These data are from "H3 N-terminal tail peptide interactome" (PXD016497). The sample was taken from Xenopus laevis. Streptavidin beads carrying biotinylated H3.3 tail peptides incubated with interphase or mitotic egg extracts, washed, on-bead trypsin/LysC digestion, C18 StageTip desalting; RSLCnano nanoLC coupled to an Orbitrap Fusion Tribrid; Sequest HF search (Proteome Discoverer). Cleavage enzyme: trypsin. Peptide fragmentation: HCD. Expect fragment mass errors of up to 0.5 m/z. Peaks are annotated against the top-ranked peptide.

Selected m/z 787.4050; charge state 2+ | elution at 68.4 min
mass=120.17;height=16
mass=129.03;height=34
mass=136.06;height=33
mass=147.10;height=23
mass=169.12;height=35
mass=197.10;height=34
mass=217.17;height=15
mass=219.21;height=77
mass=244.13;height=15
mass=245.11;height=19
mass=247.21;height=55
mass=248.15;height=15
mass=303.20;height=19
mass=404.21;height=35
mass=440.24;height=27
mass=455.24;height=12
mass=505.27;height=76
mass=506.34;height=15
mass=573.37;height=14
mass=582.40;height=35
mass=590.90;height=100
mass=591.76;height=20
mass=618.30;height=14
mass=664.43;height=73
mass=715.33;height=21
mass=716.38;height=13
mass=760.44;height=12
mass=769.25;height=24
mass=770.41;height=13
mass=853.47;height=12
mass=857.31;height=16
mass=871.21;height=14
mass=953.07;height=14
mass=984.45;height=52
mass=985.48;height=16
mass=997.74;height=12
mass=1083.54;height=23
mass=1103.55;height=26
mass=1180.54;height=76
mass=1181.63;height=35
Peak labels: 147.10: y(1) +K | 303.20: y(2) +R | 404.21: y(3) +T | 505.27: y(4) +T | 618.30: y(5) +L | 769.25: y(6) +C(triox) | 984.45: y(8) +NT | 1083.54: y(9) +V | 1180.54: y(10) +P | 590.90: y(10) 2+ | 664.43: y(11) 2+ +F | 247.21: b(2) +FV | 129.03: y(1)-H2O | 853.47: y(7)-NH3 | 219.21: a(2) | 506.34: y(4) M+1 | 770.41: y(6) M+1 | 985.48: y(8) M+1 | 1181.63: y(10) M+1
Sequence: FVFPVNTC(triox)LTTRK (confidence 90%)
PTMs: trioxidation on C8
Molecular formula: C70H112N18O21S
Calculated monoisotopic mass: 1572.7970 Da
Precursor mass error: -1.0 ppm
Explained intensity: 65%
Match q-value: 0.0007
Measured neutral mass: 1572.795 Da
Stretches of unproven order: F1-V2, N6-T7